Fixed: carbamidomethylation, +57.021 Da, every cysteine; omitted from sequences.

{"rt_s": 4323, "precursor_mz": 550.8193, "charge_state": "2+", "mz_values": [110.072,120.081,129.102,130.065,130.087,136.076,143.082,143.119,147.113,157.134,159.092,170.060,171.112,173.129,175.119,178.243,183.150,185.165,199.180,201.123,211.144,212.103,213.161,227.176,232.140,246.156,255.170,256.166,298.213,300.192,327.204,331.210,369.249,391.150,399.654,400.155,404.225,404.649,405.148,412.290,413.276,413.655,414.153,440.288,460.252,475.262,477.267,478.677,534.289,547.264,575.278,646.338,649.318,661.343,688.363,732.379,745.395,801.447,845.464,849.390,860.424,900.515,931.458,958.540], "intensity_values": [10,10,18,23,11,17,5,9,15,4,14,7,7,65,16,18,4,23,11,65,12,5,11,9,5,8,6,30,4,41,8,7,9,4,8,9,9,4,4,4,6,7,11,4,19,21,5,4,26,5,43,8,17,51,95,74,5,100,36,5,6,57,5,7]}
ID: SLVILDEVGR
Assignment confidence: 0.99
Mods: none; Error: +0.3 ppm; Matched intensity: 49%; Cleavages seen: 8 of 9; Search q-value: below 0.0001; Measured neutral mass: 1099.624 Da; Order not shown by the fragments: S1-L2
Peaks accounted for:
175.119 → y1
232.140 → y2
331.210 → y3
460.252 → y4
575.278 → y5
688.363 → y6
801.447 → y7
900.515 → y8
201.123 → b2
300.192 → b3
413.276 → b4
173.129 → a2
185.165 → internal LV-CO
199.180 → internal IL-CO
213.161 → internal LV
227.176 → internal IL

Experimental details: Material from Moorella thermoacetica ATCC 39073 was analysed. Sample conditions: strain: ATCC 39073. enzyme=trypsin. The fragmentation method was HCD, and the measurements were made on Orbitrap Fusion Lumos.